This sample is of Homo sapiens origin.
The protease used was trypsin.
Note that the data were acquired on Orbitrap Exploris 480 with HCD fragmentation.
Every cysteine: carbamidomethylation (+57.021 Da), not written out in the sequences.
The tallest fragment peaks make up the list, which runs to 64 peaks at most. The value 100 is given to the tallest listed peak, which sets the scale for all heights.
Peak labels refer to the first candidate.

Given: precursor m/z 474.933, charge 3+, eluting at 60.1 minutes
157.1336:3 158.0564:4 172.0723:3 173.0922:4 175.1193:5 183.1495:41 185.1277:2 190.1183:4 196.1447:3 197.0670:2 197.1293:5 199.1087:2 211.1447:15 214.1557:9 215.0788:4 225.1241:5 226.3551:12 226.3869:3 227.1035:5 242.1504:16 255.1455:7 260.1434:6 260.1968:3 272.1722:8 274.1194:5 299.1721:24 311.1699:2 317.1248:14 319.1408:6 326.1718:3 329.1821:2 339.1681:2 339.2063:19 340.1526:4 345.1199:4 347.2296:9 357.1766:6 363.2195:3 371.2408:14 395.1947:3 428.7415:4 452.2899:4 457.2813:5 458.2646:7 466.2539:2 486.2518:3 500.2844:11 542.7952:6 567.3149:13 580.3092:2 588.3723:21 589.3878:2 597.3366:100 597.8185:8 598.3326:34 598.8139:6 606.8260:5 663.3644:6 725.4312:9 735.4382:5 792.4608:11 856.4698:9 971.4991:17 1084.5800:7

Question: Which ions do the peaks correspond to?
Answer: 175.1193 = y1, 183.1495 = a2, 197.1293 = VP internal, 199.1087 = PE-CO internal, 211.1447 = b2, 214.1557 = LQ-CO internal, 227.1035 = PE internal, 242.1504 = LQ internal, 255.1455 = y2-NH3, 260.1434 = MK internal, 272.1722 = y2, 299.1721 = y5 2+, 326.1718 = PEV internal, 339.2063 = b3, 357.1766 = QID internal, 363.2195 = y6 2+, 371.2408 = y3, 428.7415 = y7 2+, 452.2899 = b4, 486.2518 = y8 2+, 500.2844 = y4, 542.7952 = y9 2+, 567.3149 = b5, 580.3092 = y5-NH3, 597.3366 = y5, 597.8185 = y10-H2O 2+, 606.8260 = y10 2+, 663.3644 = y11 2+, 725.4312 = y6, 856.4698 = y7, 971.4991 = y8, 1084.5800 = y9

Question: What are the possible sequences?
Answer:
1) PLQIDMKPEVPR - 0.99

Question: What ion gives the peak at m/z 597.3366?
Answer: The peak at m/z 597.3366 is assigned to y5, which represents the last 5 residues (PEVPR), charge 1+.